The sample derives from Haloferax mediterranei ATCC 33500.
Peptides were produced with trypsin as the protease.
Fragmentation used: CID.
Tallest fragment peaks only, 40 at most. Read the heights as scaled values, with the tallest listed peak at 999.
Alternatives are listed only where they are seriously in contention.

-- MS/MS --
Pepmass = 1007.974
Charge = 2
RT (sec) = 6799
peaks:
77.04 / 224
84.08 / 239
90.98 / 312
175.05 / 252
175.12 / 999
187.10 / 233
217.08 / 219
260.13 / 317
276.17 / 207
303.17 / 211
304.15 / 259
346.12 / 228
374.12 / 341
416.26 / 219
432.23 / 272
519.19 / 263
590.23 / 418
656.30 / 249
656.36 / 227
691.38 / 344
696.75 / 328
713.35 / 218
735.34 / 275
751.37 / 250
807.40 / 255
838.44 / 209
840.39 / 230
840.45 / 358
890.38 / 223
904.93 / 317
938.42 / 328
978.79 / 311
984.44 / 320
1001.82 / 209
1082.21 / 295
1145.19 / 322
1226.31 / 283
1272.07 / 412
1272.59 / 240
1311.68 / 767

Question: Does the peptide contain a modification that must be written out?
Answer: Yes, record carbamylation on the N-terminus.

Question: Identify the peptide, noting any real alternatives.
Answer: [+43.0058]-MSEQANPFTQFFQLQR - 85%; else other - 15%

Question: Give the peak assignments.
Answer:
  175.12 y1+
  303.17 y2+
  416.26 y3+
  691.38 y5+
  838.44 y6+
  1311.68 y10+
  713.35 y11++
  175.05 b1+
  519.19 b4+
  590.23 b5+